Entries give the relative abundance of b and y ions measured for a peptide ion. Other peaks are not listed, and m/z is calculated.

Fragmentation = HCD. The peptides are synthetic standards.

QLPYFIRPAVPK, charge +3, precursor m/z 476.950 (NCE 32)
147.113	14	y1
242.150	10	b2
244.166	100	y2
334.216	2	y6++
343.234	2	y3
390.758	3	y7++
464.292	22	y8++
511.324	4	y5
545.824	27	y9++
594.350	64	y10++
641.869	4	b11++
650.892	1	y11++
667.425	4	y6
780.509	8	y7
927.577	20	y8
1090.641	9	y9

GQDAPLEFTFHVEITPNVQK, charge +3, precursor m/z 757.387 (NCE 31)
147.113	9	y1
186.087	69	b2
275.171	19	y2
301.114	88	b3
372.151	17	b4
374.240	8	y3
488.283	3	y4
582.822	10	y10++
585.336	55	y5
686.383	22	y6
706.880	7	y12++
780.414	22	y13++
799.467	13	y7
844.936	27	y14++
901.478	23	y15++
928.510	33	y8
950.004	100	y16++
985.523	13	y17++
1027.578	20	y9
1043.036	22	y18++
1164.637	23	y10
1311.706	11	y11
1412.753	10	y12
1559.822	6	y13
1688.864	3	y14

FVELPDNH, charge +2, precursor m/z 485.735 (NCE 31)
156.077	16	y1
241.603	6	y4++
247.144	36	b2
270.120	25	y2
376.187	16	b3
385.147	7	y3
482.199	100	y4
595.283	19	y5
724.326	20	y6
823.394	5	y7

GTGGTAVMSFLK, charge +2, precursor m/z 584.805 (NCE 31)
147.113	27	y1
159.076	62	b2
216.098	14	b3
260.197	21	y2
273.119	14	b4
362.707	2	y6++
374.167	8	b5
398.225	2	y7++
407.265	19	y3
445.204	3	b6
448.749	3	y8++
494.297	42	y4
544.273	2	b7
556.294	3	y11++
625.338	100	y5
724.406	97	y6
795.443	84	y7
896.491	28	y8
953.512	26	y9
1010.534	87	y10

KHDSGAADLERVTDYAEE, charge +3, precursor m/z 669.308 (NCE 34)
148.060	100	y1
266.161	19	b2
277.103	13	y2
298.643	1	b6++
334.162	1	b7++
348.140	4	y3
381.188	9	b3
391.675	3	b8++
448.217	1	b9++
468.220	2	b4
525.242	2	b5
590.789	5	b11++
596.279	4	b6
640.323	3	b12++
667.316	3	b7
690.847	4	b13++
748.360	58	b14++
782.343	5	b8
829.892	38	b15++
865.411	39	b16++
895.427	1	b9
929.932	14	b17++

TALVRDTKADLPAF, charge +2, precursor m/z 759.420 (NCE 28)
166.086	2	y1
173.092	6	b2
237.123	4	y2
286.176	5	b3
334.176	100	y3
385.245	2	b4
447.260	9	y4
536.293	9	b10++
541.346	2	b5
592.835	11	b11++
641.362	11	b12++
656.373	8	b6
673.377	3	y12++
676.880	23	b13++
757.420	4	b7
862.467	3	y8
885.515	8	b8
956.552	6	b9
1071.579	36	b10
1184.663	72	b11

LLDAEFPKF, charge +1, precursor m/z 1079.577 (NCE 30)
294.181	24	y2
342.202	17	b3
391.234	100	y3
413.239	10	b4
538.302	36	y4
542.282	26	b5
667.345	7	y5
689.350	16	b6
738.382	12	y6
853.409	9	y7

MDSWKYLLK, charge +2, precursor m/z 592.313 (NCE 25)
147.113	45	y1
247.075	32	b2
260.197	19	y2
334.107	13	b3
373.281	7	y3
425.763	3	y6++
462.718	2	b7++
469.279	100	y7++
519.260	1	b8++
520.186	5	b4
526.792	45	y8++
536.344	20	y4
648.281	4	b5
664.439	25	y5
811.344	8	b6
850.519	15	y6
924.428	20	b7
937.551	36	y7
1037.512	28	b8
1052.578	30	y8

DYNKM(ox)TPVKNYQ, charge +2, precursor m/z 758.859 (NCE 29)
147.076	52	y1
279.098	34	b2
310.140	64	y2
393.140	21	b3
424.183	22	y3
521.235	19	b4
547.271	9	b9++
552.278	65	y4
562.792	25	y9++
604.292	43	b10++
619.814	35	y10++
651.346	5	y5
668.271	21	b5
685.824	41	b11++
701.345	31	y11++
748.399	100	y6
769.319	50	b6
849.446	46	y7
965.440	25	b8
996.482	38	y8
1093.535	22	b9
1124.577	10	y9
1207.578	10	b10
1238.620	8	y10
1370.641	9	b11

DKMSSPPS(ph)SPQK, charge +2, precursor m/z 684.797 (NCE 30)
147.113	8	y1
244.129	36	b2
372.224	29	y3
375.170	40	b3
462.202	20	b4
549.234	34	b5
723.307	9	y6
820.360	100	y7
907.392	29	y8
994.424	52	y9
1125.465	47	y10
1222.481	7	b11

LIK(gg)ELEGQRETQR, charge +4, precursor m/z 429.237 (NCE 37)
175.119	50	y1
227.175	10	b2
303.178	9	y2
345.188	4	y5++
404.225	21	y3
437.728	100	y7++
469.313	4	b3
502.249	82	y8++
533.268	22	y4
558.791	72	y9++
623.313	84	y10++
744.382	16	y11++

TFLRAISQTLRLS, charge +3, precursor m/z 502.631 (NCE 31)
106.050	3	y1
219.134	2	y2
249.123	13	b2
259.658	1	b4++
295.176	4	b5++
351.719	2	b6++
375.235	5	y3
395.235	2	b7++
488.319	19	y4
518.309	3	b4
572.844	8	y10++
589.367	46	y5
629.385	100	y11++
644.380	3	b11++
702.430	13	b6
702.920	23	y12++
717.425	11	y6
789.462	8	b7
804.457	15	y7
917.520	5	b8
988.579	1	y9

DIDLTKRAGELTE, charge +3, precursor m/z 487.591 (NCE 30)
148.060	100	y1
229.118	38	b2
249.108	26	y2
344.145	44	b3
457.229	6	b4
550.291	28	b10++
558.277	2	b5
559.314	5	y10++
606.833	22	b11++
616.828	36	y11++
657.357	7	b12++
1099.574	3	b10

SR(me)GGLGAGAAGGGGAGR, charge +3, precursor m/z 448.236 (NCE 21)
209.114	1	y5++
232.140	2	y2
237.625	3	y6++
266.135	6	y7++
301.654	19	y8++
303.178	2	y3
307.174	1	b7++
335.685	13	b8++
337.172	3	y9++
360.199	6	y4
365.683	3	y10++
371.204	55	b9++
406.722	26	b10++
417.220	16	y5
435.233	11	b11++
463.744	4	b12++
474.242	34	y6
485.283	1	b5
492.254	2	b13++
531.263	100	y7
542.305	3	b6
602.300	31	y8
613.342	9	b7
670.363	24	b8
673.338	2	y9
730.359	2	y10
741.400	38	b9
812.437	5	b10